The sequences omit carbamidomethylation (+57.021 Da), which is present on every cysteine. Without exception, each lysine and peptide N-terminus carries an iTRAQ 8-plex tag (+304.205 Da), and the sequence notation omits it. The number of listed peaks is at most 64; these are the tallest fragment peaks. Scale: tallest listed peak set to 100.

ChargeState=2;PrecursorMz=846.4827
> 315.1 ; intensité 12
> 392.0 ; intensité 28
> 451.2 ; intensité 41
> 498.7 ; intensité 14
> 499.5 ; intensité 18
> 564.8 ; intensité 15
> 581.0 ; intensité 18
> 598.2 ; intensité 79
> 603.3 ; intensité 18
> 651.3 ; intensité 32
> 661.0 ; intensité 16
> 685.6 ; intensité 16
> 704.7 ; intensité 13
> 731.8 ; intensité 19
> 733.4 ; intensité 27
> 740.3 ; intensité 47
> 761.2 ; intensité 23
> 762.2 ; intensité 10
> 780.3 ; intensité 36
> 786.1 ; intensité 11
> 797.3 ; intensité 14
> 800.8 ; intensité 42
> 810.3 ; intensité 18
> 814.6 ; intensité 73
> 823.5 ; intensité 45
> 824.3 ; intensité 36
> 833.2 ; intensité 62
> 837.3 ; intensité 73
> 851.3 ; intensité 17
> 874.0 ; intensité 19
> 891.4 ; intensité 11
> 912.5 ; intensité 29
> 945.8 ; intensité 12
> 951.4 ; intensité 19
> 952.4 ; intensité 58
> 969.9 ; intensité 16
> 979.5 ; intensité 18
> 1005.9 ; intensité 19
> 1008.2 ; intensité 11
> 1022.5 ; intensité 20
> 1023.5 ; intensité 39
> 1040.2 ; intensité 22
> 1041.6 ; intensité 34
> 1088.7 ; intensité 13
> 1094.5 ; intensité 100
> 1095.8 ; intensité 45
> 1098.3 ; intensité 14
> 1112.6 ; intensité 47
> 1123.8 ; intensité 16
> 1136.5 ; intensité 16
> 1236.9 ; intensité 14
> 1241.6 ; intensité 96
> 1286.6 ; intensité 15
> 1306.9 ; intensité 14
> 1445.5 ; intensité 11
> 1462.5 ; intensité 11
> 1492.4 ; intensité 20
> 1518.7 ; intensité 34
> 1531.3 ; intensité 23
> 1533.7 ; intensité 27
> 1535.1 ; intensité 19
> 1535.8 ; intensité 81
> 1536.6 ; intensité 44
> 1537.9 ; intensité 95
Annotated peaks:
451.2 → y1
598.2 → b3
651.3 → y3
740.3 → b5
780.3 → y4
837.3 → parent-H2O^2+
851.3 → y5
912.5 → b7
952.4 → y6
1023.5 → y7
1041.6 → b8
1094.5 → y8
1112.6 → b9
1241.6 → b10
Candidate: GHVAATAEAEK (99%)
Theoretical neutral mass: 1690.9464 Da
Error: +2.7 ppm
Source protein: Protoplast secreted protein 2 (PST2, Q12335)
Protein positions: 13-23
Organism: Saccharomyces cerevisiae
Measured neutral mass: 1690.951 Da
Termini: one end was not made by the enzyme

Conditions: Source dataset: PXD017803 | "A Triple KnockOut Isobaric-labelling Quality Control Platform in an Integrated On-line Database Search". This sample is of Saccharomyces cerevisiae origin. Protein cleavage by trypsin. Dissociation method: CID. Low-resolution MS/MS; allow 0.5 m/z on fragment masses.